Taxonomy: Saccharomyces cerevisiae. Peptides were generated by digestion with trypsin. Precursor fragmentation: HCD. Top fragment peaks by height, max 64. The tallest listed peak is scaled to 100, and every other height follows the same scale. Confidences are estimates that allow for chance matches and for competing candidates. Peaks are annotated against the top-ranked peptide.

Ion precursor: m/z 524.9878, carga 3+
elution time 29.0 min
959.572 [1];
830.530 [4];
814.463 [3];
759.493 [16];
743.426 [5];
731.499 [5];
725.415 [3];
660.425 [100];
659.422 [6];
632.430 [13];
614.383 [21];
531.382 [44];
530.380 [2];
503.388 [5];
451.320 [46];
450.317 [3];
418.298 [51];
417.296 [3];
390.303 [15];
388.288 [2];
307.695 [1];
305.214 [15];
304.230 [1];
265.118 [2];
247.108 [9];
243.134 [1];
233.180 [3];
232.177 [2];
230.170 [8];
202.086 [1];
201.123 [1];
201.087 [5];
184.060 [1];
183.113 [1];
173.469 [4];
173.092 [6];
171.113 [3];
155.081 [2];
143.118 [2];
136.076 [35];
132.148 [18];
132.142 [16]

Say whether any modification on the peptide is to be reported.
Yes, an iTRAQ 8-plex tag on the N-terminus and an iTRAQ 8-plex tag on K8.

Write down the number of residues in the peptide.
Number of residues: 8.

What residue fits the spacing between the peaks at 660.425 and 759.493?
Gap 99.068: valine (V), residue mass 99.068.

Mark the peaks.
b3 = 660.425, b1 = 418.298, y1 = 451.320, b2 = 531.382, imm Y = 136.076, y2 = 614.383, b4 = 759.493, a1 = 390.303, intact tag = 305.214, a3 = 632.430, int AE-CO = 173.092, a2 = 503.388, int AE = 201.087, a4 = 731.499, y3 = 743.426, b5 = 830.530, y3-H2O = 725.415, y4 = 814.463, int VA = 171.113, int VA-CO = 143.118, int AE iso1 = 202.086, b6 = 959.572, int LE = 243.134, y2++ = 307.695

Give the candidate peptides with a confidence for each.
#1 (+304.21)-LLEVAEYK(+304.21) (near certain, 99%)